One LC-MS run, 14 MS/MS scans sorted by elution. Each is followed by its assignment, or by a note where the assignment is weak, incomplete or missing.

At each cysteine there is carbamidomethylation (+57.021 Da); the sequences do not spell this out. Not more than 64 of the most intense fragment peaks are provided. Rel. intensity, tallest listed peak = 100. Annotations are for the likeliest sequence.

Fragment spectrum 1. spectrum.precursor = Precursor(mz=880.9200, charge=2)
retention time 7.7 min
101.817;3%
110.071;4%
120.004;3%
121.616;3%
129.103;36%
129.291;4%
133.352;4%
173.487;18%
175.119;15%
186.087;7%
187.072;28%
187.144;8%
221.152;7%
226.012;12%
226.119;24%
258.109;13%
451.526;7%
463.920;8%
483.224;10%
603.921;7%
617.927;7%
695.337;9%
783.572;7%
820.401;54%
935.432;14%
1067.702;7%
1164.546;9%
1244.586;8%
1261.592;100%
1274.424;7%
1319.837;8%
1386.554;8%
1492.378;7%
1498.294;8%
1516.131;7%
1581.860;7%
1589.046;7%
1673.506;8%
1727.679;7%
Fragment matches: y1 at 175.119, int. AN at 186.087, b2 at 187.072, b3 at 258.109, b5-NH3 at 483.224, y12++ at 695.337, y6 at 820.401, y7 at 935.432, y10 at 1164.546, y11 at 1261.592
Top candidate: GEANKPSAADNK(+86.04)AMDR, 0.85

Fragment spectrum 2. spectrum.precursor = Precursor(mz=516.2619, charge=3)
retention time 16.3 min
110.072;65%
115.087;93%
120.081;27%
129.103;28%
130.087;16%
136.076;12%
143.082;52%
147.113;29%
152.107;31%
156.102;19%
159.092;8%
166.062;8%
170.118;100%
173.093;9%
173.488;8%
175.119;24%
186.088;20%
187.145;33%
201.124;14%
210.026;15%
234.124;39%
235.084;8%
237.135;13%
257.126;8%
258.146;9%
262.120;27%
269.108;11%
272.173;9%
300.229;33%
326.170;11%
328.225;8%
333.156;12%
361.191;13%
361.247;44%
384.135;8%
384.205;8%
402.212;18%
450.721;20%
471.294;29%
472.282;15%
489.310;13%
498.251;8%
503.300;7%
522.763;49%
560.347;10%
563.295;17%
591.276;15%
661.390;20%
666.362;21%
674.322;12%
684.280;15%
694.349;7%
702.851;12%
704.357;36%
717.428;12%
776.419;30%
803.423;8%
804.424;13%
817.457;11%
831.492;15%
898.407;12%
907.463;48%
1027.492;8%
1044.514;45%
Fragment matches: imm H at 110.072, a2 at 115.087, imm F at 120.081, y1-H2O at 129.103, y1-NH3 at 130.087, b2 at 143.082, y1 at 147.113, int. TA at 173.093, int. AN at 186.088, int. NF-CO at 234.124, int. VH at 237.135, b3 at 257.126, int. NF at 262.120, int. HM at 269.108, int. ANF at 333.156, int. NFV at 361.191, y2 at 361.247, int. HMD at 384.135, int. FVH at 384.205, y3-H2O at 471.294, y3-NH3 at 472.282, y3 at 489.310, int. NFVH at 498.251, y8++ at 522.763, y4 at 560.347, y9-H2O++ at 563.295, y5 at 661.390, y11-NH3++ at 694.349, y11++ at 702.851, y6 at 776.419, y7 at 907.463, y8-NH3 at 1027.492, y8 at 1044.514
Top candidate: AANFVHMDTAQK(+86.04)K, 0.90

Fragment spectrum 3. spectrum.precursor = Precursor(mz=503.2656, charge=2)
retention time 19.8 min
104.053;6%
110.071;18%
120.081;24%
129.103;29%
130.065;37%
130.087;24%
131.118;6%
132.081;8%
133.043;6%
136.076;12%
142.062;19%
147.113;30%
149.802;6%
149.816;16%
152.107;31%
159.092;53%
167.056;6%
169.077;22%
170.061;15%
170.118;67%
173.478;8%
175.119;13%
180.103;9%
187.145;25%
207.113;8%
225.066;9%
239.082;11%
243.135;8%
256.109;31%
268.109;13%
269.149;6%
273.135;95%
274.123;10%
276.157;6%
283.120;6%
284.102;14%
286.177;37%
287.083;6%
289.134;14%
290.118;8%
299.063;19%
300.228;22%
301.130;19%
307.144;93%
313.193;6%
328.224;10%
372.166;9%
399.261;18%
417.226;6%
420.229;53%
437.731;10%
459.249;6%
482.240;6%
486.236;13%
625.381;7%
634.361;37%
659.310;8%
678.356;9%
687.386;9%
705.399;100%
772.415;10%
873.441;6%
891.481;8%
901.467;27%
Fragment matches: y1-H2O at 129.103, y1-NH3 at 130.087, imm C(cam) at 133.043, y1 at 147.113, imm W at 159.092, a2 at 273.135, int. LC at 274.123, b2-H2O at 283.120, b2-NH3 at 284.102, int. AK(+86.04) at 286.177, y2-H2O at 289.134, y2-NH3 at 290.118, int. K(+86.04)L-CO at 300.228, b2 at 301.130, y2 at 307.144, int. K(+86.04)L at 328.224, b3 at 372.166, int. AK(+86.04)L at 399.261, y3 at 420.229, y6-NH3++ at 437.731, y4 at 634.361, y5 at 705.399, y6 at 891.481
Top candidate: NWAK(+86.04)LCK, 0.90

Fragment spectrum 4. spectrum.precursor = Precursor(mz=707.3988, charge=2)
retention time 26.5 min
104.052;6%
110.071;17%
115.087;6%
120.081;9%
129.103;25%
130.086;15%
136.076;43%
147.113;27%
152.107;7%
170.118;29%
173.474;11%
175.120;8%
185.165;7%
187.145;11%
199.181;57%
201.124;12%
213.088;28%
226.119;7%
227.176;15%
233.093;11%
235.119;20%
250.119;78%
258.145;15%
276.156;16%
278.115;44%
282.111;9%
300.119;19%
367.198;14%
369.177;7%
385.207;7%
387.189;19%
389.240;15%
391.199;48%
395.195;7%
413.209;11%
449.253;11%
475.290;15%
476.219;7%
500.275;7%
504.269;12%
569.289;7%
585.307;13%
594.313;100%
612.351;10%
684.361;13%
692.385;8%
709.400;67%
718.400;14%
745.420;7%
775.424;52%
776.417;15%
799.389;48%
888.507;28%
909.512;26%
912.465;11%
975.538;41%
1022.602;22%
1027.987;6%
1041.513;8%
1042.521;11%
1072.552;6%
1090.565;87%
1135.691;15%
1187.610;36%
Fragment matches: y1-H2O at 129.103, y1-NH3 at 130.086, y1 at 147.113, a2 at 199.181, b2 at 227.176, y2-H2O at 258.145, y2 at 276.156, int. PDS-H2O at 282.111, int. PDS at 300.119, int. GK(+86.04)D at 387.189, y3 at 389.240, int. IGK(+86.04)D at 500.275, y4 at 504.269, y10-H2O++ at 585.307, y10++ at 594.313, int. PDSIGK(+86.04) at 684.361, y5 at 718.400, y6 at 775.424, y7 at 888.507, y8 at 975.538, y9-H2O at 1072.552, y9 at 1090.565, y10 at 1187.610
Top candidate: LIPDSIGK(+86.04)DIEK, 0.90

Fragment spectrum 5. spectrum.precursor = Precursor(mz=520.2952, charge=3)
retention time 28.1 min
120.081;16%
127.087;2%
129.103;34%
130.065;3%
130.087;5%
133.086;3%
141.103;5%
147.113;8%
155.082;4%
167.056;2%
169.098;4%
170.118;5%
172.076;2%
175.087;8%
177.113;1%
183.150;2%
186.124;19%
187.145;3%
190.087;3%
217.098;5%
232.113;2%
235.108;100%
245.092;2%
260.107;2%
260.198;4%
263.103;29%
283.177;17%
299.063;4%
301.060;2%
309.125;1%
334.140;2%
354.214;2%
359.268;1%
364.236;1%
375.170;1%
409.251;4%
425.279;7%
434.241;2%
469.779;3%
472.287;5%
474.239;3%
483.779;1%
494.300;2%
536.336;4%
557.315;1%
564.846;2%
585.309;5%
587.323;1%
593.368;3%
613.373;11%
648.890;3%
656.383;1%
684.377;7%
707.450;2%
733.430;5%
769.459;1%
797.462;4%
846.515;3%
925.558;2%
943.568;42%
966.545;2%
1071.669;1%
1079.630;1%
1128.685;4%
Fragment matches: imm F at 120.081, int. PG-CO at 127.087, y1-H2O at 129.103, y1-NH3 at 130.087, int. AP-CO at 141.103, y1 at 147.113, int. PG at 155.082, int. AP at 169.098, int. GK at 186.124, int. CV-CO at 232.113, a2 at 235.108, b2-H2O at 245.092, int. CV at 260.107, y2 at 260.198, b2 at 263.103, int. PGK at 283.177, b3 at 334.140, int. APGK at 354.214, y3 at 359.268, int. K(+86.04)C at 375.170, y10+++ at 409.251, int. PLK(+86.04) at 425.279, y7++ at 472.287, int. K(+86.04)CV at 474.239, y8++ at 536.336, y9++ at 564.846, int. PLK(+86.04)C at 585.309, int. LK(+86.04)CV at 587.323, y10++ at 613.373, y11++ at 648.890, int. PLK(+86.04)CV at 684.377, int. PGKPLK(+86.04) at 707.450, y5 at 733.430, int. PLK(+86.04)CVI at 797.462, y6 at 846.515, y7 at 943.568, y8 at 1071.669, y9 at 1128.685
Top candidate: DFAPGKPLK(+86.04)CVIK, 0.90

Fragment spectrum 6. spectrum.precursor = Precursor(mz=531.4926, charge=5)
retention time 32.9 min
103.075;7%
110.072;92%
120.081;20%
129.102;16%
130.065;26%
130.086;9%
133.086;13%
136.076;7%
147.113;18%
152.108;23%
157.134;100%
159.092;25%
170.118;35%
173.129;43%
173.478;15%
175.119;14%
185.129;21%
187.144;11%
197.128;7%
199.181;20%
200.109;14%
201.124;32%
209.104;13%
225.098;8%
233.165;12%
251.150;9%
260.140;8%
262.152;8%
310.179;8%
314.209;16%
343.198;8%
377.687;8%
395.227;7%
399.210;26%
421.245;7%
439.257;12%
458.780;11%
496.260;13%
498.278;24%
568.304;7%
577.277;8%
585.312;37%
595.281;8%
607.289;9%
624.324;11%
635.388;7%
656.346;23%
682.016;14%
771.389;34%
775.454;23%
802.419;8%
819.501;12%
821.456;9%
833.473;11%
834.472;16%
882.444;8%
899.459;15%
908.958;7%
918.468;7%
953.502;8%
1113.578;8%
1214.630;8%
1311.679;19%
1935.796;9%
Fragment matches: imm H at 110.072, a2 at 157.134, imm W at 159.092, int. LS-CO at 173.129, y1 at 175.119, b2 at 185.129, y3++ at 200.109, int. LS at 201.124, int. HA at 209.104, int. SH at 225.098, int. LH at 251.150, y2 at 262.152, int. LSL at 314.209, int. K(+86.04)Q at 343.198, y6-NH3++ at 377.687, y3 at 399.210, y4 at 498.278, y5 at 585.312, y10++ at 656.346, y6 at 771.389, b8 at 819.501, y14++ at 882.444, y7 at 899.459, y15-H2O++ at 908.958, y8 at 1113.578, y9 at 1214.630, y10 at 1311.679
Top candidate: ALSLLLHAADISHPTK(+86.04)QWSVHSR, 0.90

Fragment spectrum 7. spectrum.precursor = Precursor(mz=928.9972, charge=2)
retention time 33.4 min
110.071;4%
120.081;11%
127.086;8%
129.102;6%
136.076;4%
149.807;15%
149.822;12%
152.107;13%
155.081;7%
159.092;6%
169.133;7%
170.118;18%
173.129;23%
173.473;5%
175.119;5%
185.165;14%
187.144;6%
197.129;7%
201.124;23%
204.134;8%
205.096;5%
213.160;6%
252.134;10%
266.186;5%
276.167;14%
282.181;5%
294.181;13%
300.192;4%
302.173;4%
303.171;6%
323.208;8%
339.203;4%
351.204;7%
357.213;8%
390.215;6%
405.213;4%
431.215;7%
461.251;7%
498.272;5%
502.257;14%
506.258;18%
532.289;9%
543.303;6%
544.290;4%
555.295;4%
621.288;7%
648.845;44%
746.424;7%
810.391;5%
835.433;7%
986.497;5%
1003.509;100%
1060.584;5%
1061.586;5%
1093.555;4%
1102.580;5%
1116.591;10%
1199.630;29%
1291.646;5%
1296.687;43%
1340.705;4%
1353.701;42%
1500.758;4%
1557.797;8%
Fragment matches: imm F at 120.081, int. GP-CO at 127.086, int. GP at 155.081, int. PV-CO at 169.133, a2 at 173.129, y1 at 175.119, int. LV-CO at 185.165, int. PV at 197.129, b2 at 201.124, int. GF at 205.096, int. LV at 213.160, int. GPP at 252.134, y2 at 276.167, b3-H2O at 282.181, int. PPV at 294.181, b3 at 300.192, b4-H2O at 339.203, int. GPPV at 351.204, b4 at 357.213, y3 at 405.213, int. K(+86.04)DT at 431.215, y8++ at 502.257, y4 at 506.258, b6-H2O at 543.303, y5 at 621.288, y11++ at 648.845, y8-NH3 at 986.497, y8 at 1003.509, y9 at 1102.580, y10 at 1199.630, y11 at 1296.687, y12 at 1353.701, y13 at 1500.758, y14 at 1557.797
Top candidate: SLVGFGPPVPAK(+86.04)DTETR, 0.90

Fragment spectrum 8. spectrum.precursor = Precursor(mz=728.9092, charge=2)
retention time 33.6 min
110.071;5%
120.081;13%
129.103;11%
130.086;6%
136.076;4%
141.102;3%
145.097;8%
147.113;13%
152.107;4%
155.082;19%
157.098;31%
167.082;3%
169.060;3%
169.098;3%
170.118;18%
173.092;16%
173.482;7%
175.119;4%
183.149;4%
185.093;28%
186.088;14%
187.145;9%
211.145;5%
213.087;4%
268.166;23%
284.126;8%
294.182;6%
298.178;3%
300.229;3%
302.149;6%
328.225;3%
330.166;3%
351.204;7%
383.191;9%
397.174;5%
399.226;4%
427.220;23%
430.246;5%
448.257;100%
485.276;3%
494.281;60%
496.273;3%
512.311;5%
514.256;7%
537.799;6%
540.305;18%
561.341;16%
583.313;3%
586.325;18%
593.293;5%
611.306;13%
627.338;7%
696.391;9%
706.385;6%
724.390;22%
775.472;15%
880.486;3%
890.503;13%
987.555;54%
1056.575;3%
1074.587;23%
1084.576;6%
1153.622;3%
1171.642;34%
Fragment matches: imm F at 120.081, y1-H2O at 129.103, y1-NH3 at 130.086, a2 at 145.097, y1 at 147.113, b2-H2O at 155.082, int. PS-CO at 157.098, int. PS-H2O at 167.082, b2 at 173.092, int. LP-CO at 183.149, int. PS at 185.093, int. LP at 211.145, int. PD at 213.087, b3-H2O at 268.166, y2 at 294.182, int. LPS at 298.178, int. K(+86.04)L-CO at 300.229, int. PGF at 302.149, int. K(+86.04)L at 328.225, int. DK(+86.04) at 330.166, y3 at 351.204, int. PSPD at 397.174, int. TLPS at 399.226, int. PDK(+86.04) at 427.220, y4-H2O at 430.246, y4 at 448.257, y8-H2O++ at 485.276, y8++ at 494.281, b9-H2O++ at 496.273, int. SPDK(+86.04) at 514.256, y9++ at 537.799, int. PDK(+86.04)L at 540.305, y5 at 561.341, y10++ at 586.325, int. PSPDK(+86.04) at 611.306, int. PSPDK(+86.04)L at 724.390, y6 at 775.472, y7 at 890.503, y8 at 987.555, y9-H2O at 1056.575, y9 at 1074.587, y10-H2O at 1153.622, y10 at 1171.642
Top candidate: ATLPSPDK(+86.04)LPGFK, 0.90

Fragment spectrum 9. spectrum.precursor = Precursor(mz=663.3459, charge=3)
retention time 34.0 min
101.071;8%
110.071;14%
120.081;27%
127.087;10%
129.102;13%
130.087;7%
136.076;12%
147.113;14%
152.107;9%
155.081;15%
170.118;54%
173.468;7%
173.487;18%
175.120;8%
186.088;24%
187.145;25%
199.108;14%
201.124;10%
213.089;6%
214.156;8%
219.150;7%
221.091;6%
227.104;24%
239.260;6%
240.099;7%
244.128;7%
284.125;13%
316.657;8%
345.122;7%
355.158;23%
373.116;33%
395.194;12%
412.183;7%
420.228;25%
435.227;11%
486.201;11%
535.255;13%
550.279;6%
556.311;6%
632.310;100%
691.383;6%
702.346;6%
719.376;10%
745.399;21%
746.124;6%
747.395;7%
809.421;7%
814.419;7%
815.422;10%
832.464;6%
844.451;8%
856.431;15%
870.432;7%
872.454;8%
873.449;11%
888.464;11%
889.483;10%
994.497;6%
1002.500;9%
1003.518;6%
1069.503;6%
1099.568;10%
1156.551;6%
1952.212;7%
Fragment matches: imm Q at 101.071, y1-H2O at 129.102, y1-NH3 at 130.087, imm Y at 136.076, y1 at 147.113, b2 at 186.088, int. GPE at 284.125, y5++ at 316.657, int. PDC at 373.116, int. GPEQ at 412.183, y3 at 420.228, int. K(+86.04)GY at 435.227, int. LPDC at 486.201, y4 at 535.255, y9++ at 550.279, b5 at 556.311, y5 at 632.310, a6 at 691.383, b6-NH3 at 702.346, b6 at 719.376, y6 at 745.399, b7-NH3 at 815.422, b7 at 832.464, y7-NH3 at 856.431, b8-NH3 at 872.454, y7 at 873.449, b8 at 889.483, y8 at 1002.500, y10 at 1156.551
Top candidate: ANVK(+86.04)GYLGPEQLPDCLK, 0.70

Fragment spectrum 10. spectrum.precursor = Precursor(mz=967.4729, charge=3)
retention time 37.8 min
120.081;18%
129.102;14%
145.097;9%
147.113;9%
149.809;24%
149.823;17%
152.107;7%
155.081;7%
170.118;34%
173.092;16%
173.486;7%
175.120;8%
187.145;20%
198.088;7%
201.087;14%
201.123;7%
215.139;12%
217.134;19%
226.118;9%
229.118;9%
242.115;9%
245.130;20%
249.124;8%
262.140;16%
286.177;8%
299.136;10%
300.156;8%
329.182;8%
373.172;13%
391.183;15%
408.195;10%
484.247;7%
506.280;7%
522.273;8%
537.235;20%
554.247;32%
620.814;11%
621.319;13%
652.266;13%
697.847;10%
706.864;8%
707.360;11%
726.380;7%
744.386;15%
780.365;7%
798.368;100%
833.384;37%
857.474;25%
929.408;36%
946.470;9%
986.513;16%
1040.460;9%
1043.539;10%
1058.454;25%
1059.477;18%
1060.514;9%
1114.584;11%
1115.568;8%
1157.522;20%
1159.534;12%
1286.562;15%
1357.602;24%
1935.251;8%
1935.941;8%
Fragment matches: imm F at 120.081, y1-H2O at 129.102, a2 at 145.097, y1 at 147.113, b2-H2O at 155.081, b2 at 173.092, int. TI-CO at 187.145, int. AE at 201.087, int. EV-CO at 201.123, int. TI at 215.139, int. PF-CO at 217.134, int. EV at 229.118, int. PF at 245.130, y2 at 262.140, int. ATI at 286.177, int. LEG at 300.156, int. NK(+86.04) at 329.182, y3-H2O at 373.172, y3 at 391.183, int. PFY at 408.195, b9++ at 522.273, int. PFYE at 537.235, y4 at 554.247, b12-H2O++ at 620.814, b12-H2O++ iso1 at 621.319, int. PFYED at 652.266, b6-H2O at 726.380, b6 at 744.386, y6-H2O at 780.365, y6 at 798.368, b7 at 857.474, y7 at 929.408, b8 at 986.513, b9 at 1043.539, y8 at 1058.454, b10 at 1114.584, y9 at 1157.522, y10 at 1286.562, y11 at 1357.602
Top candidate: TADKNK(+86.04)LEGAGSATIAEVEMPFYEDK, 0.55 / TADK(+86.04)NKLEGAGSATIAEVEMPFYEDK, 0.30

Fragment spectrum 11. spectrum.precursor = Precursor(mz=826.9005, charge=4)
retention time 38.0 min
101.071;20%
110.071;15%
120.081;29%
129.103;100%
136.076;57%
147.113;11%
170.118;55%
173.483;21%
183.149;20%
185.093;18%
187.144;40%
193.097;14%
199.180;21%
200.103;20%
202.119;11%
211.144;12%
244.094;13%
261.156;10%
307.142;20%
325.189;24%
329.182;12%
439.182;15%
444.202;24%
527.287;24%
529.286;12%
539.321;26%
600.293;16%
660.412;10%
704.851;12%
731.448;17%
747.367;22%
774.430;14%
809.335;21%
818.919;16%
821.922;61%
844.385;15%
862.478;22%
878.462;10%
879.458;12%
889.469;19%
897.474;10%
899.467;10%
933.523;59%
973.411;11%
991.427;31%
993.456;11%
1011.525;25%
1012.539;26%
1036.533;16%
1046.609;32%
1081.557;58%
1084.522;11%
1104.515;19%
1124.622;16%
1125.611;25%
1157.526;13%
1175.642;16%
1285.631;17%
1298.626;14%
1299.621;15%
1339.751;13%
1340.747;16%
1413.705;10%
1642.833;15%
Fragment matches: imm Q at 101.071, imm H at 110.071, imm F at 120.081, y1-H2O at 129.103, imm Y at 136.076, y1 at 147.113, a2 at 193.097, y2 at 307.142, int. PLN at 325.189, int. PPDE at 439.182, y3 at 444.202, int. PLNK(+86.04) at 539.321, y5 at 600.293, y6 at 747.367, y13++ at 821.922, b8 at 844.385, y14++ at 878.462, y8-H2O at 973.411, y8 at 991.427, y9 at 1104.515, b11 at 1157.526, y13 at 1642.833
Top candidate: GYKPPDEGPSEYQTIPLNK(+86.04)IEDFGVHCK, 0.35

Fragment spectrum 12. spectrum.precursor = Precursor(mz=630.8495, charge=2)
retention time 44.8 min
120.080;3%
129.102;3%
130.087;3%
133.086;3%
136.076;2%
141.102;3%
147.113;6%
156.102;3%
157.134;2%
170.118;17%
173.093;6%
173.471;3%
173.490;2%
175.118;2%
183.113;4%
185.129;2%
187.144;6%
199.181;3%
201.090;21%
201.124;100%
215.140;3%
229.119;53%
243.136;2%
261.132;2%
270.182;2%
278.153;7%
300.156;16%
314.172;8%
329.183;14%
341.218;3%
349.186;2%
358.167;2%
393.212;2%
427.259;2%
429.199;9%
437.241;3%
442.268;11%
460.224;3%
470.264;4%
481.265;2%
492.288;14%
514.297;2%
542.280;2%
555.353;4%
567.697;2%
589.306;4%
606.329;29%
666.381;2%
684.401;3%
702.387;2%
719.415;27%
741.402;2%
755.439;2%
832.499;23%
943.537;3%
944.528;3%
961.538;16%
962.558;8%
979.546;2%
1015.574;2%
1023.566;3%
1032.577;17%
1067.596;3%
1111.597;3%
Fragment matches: y1-H2O at 129.102, y1-NH3 at 130.087, y1 at 147.113, int. LA-CO at 157.134, int. LA at 185.129, a2 at 201.124, int. EL-CO at 215.140, b2 at 229.119, int. EL at 243.136, y2-NH3 at 261.132, y2 at 278.153, b3 at 300.156, int. LAE at 314.172, int. NK(+86.04) at 329.183, int. LIN at 341.218, int. LAEL at 427.259, b4 at 429.199, int. INK(+86.04) at 442.268, int. NK(+86.04)M at 460.224, int. ELIN at 470.264, y3 at 492.288, b5 at 542.280, int. LINK(+86.04) at 555.353, y4-NH3 at 589.306, y4 at 606.329, y5-NH3 at 702.387, y5 at 719.415, y6 at 832.499, y7-H2O at 943.537, y7 at 961.538, y8 at 1032.577
Top candidate: DLAELINK(+86.04)MK, 0.90

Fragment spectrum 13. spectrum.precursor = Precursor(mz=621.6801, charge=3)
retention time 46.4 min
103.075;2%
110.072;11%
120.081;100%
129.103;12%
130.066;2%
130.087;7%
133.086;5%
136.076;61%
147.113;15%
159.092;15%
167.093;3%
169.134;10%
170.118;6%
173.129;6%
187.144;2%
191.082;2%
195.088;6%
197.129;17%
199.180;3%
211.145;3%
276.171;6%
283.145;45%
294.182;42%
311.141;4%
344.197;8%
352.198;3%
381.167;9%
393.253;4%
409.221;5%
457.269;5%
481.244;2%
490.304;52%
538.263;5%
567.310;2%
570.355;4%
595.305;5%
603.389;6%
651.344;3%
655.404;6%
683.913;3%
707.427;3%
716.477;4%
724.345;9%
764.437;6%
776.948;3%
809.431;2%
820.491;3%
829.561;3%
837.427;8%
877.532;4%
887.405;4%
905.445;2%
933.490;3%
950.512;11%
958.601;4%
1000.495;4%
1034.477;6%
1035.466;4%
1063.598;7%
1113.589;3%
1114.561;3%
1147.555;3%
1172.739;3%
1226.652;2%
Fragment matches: imm H at 110.072, imm F at 120.081, y1-H2O at 129.103, y1-NH3 at 130.087, imm Y at 136.076, y1 at 147.113, imm W at 159.092, int. GH-CO at 167.093, int. GH at 195.088, y3++ at 197.129, int. IP at 211.145, y2-H2O at 276.171, a2 at 283.145, y2 at 294.182, b2 at 311.141, int. PVF at 344.197, int. HK(+86.04) at 352.198, int. WGH at 381.167, y3 at 393.253, int. GHK(+86.04) at 409.221, int. K(+86.04)EI at 457.269, int. HK(+86.04)E at 481.244, y4 at 490.304, int. GHK(+86.04)E at 538.263, int. K(+86.04)EIL at 570.355, int. WGHK(+86.04) at 595.305, y5 at 603.389, y10++ at 655.404, y11++ at 683.913, y6 at 716.477, y12++ at 776.948, y7 at 829.561, b6 at 905.445, y8 at 958.601, b7 at 1034.477, b8 at 1147.555, y9 at 1172.739
Top candidate: FYWGHK(+86.04)EILIPVFK, 0.90

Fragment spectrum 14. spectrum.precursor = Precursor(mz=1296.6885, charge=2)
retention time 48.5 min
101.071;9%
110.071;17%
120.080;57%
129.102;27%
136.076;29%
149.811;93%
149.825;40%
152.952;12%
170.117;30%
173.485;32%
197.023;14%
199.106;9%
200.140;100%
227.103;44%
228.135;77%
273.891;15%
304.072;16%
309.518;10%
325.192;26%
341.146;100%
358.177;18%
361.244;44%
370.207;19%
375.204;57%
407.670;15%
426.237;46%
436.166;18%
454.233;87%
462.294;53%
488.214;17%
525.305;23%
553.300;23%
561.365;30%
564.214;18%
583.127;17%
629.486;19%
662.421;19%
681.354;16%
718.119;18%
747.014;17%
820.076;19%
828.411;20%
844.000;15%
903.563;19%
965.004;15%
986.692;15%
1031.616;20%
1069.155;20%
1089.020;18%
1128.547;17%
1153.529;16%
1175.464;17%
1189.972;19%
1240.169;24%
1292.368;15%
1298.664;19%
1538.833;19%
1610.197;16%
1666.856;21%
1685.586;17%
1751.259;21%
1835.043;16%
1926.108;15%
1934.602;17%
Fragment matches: imm Q at 101.071, imm F at 120.080, a2 at 200.140, b2 at 228.135, int. PEN at 341.146, b3-NH3 at 358.177, y2 at 361.244, int. QQI at 370.207, b3 at 375.204, int. CFQ at 436.166, int. PENL at 454.233, y3 at 462.294, int. FPEN at 488.214, int. PENLV at 553.300, y4 at 561.365, y5 at 662.421, int. PENLVQ at 681.354, b7 at 828.411, y7 at 903.563, y8 at 1031.616
Top candidate: NLFPENLVQACFQQIQTVTKK(+86.04), 0.35

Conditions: Source species: Mus musculus. The study examines how lactate accumulating during the ischemia stage of ischemic stroke affects brain injury through protein lysine lactylation. Label-free proteome and lactylproteome profiling compared mouse ischemic cortex from sham mice, mice after 6 h ischemia, and mice after 1.5 h ischemia plus 24 h reperfusion, with three replicates per group. Digestion: trypsin. Spectra were recorded on Q Exactive Plus using HCD fragmentation.